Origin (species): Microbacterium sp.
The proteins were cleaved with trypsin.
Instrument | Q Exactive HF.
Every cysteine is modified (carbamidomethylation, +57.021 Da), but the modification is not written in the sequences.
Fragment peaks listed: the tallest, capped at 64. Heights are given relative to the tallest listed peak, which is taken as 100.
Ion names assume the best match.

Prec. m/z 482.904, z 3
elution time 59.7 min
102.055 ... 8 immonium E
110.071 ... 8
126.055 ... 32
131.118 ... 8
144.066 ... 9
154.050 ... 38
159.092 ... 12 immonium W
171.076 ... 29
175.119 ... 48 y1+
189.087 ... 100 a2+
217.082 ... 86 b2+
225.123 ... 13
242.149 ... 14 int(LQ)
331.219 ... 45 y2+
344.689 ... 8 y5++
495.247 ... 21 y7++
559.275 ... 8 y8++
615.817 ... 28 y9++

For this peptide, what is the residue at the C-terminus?
Residue: arginine (R).

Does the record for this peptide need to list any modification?
No reportable modification.

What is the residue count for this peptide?
Peptide length = 11 residues.

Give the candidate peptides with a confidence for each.
* SELQWDEIDRR | 99%

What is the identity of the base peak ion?
m/z 189.087 is labelled a2+, which refers to the first 2 residues (SE), charge 1+, minus CO.